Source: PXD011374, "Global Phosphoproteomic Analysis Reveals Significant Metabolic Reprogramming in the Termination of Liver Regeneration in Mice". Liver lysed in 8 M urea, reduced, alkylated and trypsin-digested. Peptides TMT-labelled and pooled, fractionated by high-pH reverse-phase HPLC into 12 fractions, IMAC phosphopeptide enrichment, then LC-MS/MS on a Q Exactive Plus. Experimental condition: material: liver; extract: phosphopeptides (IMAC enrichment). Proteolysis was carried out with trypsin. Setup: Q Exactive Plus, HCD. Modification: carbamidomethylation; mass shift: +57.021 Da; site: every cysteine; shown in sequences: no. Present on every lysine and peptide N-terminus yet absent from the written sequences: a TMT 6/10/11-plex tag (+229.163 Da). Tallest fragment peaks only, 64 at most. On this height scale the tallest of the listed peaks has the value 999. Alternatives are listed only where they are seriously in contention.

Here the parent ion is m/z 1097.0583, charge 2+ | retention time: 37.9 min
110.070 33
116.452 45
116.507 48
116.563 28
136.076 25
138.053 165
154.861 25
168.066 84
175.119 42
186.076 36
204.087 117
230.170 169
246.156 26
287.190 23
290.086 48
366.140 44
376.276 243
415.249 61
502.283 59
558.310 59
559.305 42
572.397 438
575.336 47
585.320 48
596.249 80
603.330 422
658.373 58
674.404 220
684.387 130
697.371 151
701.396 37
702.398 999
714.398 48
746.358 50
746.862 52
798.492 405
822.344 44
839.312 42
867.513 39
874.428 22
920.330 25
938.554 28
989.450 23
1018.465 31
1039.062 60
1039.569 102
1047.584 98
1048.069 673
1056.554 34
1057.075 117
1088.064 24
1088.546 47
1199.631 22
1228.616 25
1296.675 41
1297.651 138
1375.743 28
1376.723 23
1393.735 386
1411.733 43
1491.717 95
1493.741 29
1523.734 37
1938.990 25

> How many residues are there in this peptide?
It has 16 residues.

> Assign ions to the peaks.
230.170 tag ion, 287.190 b1, 376.276 y1, 415.249 b2, 502.283 b3, 572.397 y3, 575.336 a4, 585.320 b4-H2O, 603.330 b4, 674.404 a5, 684.387 b5-H2O, 697.371 y11-H3PO4^2, 702.398 b5, 746.358 y11^2, 746.862 y11^2 iso1, 798.492 y5, 867.513 y6-H3PO4, 938.554 y7-H3PO4, 1048.069 p-H3PO4^2, 1088.546 p-NH3^2, 1199.631 y9-H3PO4, 1228.616 b10, 1296.675 y10-H3PO4, 1297.651 b11-H3PO4, 1393.735 y11-H3PO4, 1491.717 y11, 1523.734 b13-H3PO4

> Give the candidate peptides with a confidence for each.
#1 GQSTVPPCTAS[Phospho]PEPVK (prob. 0.99)

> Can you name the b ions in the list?
b1, b2, b3, b4, b5 and b10.